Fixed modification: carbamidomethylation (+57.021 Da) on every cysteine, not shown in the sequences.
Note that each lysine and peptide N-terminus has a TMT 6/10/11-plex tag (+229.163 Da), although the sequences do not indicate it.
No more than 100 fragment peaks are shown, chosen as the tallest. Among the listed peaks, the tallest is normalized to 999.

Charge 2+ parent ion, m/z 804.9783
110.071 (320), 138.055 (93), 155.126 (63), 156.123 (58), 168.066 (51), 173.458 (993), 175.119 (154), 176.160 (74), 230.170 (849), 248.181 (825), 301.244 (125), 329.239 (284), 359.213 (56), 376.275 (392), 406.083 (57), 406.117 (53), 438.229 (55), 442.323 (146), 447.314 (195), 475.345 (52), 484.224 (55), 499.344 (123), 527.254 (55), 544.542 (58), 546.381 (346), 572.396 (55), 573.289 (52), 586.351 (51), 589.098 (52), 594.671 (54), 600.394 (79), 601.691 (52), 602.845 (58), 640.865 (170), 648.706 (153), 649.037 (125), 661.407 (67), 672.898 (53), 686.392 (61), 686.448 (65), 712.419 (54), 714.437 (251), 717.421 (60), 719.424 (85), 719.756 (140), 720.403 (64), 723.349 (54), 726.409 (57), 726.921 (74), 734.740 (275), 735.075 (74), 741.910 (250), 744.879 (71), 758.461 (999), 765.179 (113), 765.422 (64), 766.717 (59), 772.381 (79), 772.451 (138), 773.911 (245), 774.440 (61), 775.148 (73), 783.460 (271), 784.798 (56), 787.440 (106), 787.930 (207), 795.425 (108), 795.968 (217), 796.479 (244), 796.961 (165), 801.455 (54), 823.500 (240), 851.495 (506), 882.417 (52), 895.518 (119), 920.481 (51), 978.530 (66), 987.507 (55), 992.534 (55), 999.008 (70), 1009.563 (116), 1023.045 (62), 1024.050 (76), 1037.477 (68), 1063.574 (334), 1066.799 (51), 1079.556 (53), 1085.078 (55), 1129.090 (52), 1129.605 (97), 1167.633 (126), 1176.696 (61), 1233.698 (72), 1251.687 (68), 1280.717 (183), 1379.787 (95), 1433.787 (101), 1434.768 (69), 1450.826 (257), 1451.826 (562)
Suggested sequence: VLGTNHPDVAK
Chance of being right: 99%
Competing matches: none found
Theoretical neutral mass: 1607.9401 Da | Share of listed intensity explained: 41% | Cleavages seen: 10 of 10 | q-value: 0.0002 | Protein's organism: Homo sapiens | Residues the ladder does not order: none
Ion assignments: 758.461 y(5) | 230.170 tag ion | 851.495 b(6) | 376.275 y(1) | 546.381 y(3) | 1063.574 b(8) | 110.071 immonium H | 329.239 b(1) | 714.437 b(5) | 823.500 a(6) | 795.968 parent-H2O++ | 447.314 y(2) | 1280.717 y(10) | 640.865 y(10)++ | 442.323 b(2) | 1167.633 y(9) | 301.244 a(1) | 499.344 b(3) | 895.518 y(6) | 1009.563 y(7) | 600.394 b(4) | 661.407 y(4) | 992.534 y(7)-NH3 | 572.396 a(4)

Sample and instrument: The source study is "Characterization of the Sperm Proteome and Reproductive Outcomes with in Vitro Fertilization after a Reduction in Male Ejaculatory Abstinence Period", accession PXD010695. This sample is of Homo sapiens origin. Sample details: material: sperm from semen; clinical group: normal. Cleavage enzyme: trypsin. Peptides were fragmented with HCD and the spectra were recorded on Orbitrap Fusion.